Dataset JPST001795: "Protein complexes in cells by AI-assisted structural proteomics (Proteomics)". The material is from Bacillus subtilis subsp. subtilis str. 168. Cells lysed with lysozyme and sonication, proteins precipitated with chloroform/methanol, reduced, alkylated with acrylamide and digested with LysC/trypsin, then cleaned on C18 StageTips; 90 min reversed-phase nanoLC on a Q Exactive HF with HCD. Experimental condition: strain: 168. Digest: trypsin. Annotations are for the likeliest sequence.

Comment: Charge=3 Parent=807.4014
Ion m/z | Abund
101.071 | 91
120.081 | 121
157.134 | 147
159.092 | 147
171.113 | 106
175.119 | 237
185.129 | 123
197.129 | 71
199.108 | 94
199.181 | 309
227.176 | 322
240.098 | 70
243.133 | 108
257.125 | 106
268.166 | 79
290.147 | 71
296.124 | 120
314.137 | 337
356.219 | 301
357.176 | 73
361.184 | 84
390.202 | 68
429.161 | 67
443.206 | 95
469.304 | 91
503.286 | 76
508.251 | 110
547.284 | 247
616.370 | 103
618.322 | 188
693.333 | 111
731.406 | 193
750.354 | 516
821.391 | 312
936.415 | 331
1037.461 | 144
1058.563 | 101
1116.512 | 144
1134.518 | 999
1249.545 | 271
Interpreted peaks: 175.119 is y1 +R | 290.147 is y2 +D | 361.184 is y3 +A | 508.251 is y4 +F | 693.333 is y6 +GQ | 750.354 is y7 +G | 821.391 is y8 +A | 936.415 is y9 +D | 1037.461 is y10 +T | 1134.518 is y11 +P | 1249.545 is y12 +D | 227.176 is b2 +LL | 356.219 is b3 +E | 469.304 is b4 +L | 616.370 is b5 +F | 1058.563 is b8 +WQQ | 1116.512 is y11-H2O | 199.181 is a2 | 171.113 is int PT-CO | 199.108 is int PT | 243.133 is int LE | 257.125 is int QQ | 296.124 is int DPT-H2O | 314.137 is int DPT | 357.176 is int QID | 390.202 is int ELF | 429.161 is int DPTD | 443.206 is int WQQ | 503.286 is int LELF | 101.071 is imm. Q | 120.081 is imm. F | 159.092 is imm. W
Hits:
- LLELFWQQIDPTDAGGQFADR [high]
Mods: none
Elemental formula: C110H162N28O34
Calculated monoisotopic mass: 2419.1808 Da
Precursor mass error: +0.6 ppm
Bonds covered: 16 of 20
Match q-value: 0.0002
Taxon: Bacillus subtilis
Neutral mass: 2419.182 Da
Order taken from the database: W6-Q8, G16-Q17